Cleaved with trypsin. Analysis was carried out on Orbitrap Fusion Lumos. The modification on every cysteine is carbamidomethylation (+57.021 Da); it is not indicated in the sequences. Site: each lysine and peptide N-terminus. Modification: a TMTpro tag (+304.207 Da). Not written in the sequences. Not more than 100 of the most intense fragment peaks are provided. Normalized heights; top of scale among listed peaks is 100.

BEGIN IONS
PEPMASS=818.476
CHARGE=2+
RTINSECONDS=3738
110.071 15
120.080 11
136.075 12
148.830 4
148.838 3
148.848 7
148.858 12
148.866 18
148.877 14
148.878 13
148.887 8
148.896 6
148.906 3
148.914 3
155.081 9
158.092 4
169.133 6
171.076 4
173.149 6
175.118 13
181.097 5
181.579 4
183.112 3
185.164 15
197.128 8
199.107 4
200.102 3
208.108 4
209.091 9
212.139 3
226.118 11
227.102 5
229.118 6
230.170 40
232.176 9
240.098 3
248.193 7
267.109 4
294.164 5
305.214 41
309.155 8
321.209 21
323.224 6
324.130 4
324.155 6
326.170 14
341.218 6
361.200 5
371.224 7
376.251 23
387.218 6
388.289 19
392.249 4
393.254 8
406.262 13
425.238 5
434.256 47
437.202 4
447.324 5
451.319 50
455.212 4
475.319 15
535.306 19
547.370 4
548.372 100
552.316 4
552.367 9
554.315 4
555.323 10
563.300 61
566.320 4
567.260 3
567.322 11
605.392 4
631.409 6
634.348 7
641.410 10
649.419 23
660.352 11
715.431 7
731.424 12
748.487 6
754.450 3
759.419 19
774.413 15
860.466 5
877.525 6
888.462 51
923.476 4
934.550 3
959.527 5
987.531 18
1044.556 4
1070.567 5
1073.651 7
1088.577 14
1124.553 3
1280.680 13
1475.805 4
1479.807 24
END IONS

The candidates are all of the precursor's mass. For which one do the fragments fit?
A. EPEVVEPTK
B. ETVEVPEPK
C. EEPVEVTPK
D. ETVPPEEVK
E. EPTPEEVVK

Pick C, EEPVEVTPK. Matched ions (b and y): 8 for A, 6 for B, 13 for C, 4 for D and 2 for E.

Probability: 99%
Peak identities: 451.319 y1; 548.372 y2; 649.419 y3; 748.487 y4; 877.525 y5; 1073.651 y7; 434.256 b1; 563.300 b2; 660.352 b3; 759.419 b4; 888.462 b5; 987.531 b6; 1088.577 b7; 631.409 y3-H2O; 1070.567 b7-H2O; 406.262 a1; 535.306 a2; 731.424 a4; 860.466 a5; 326.170 internal EPV; 425.238 internal PVEV; 455.212 internal EPVE; 305.214 whole tag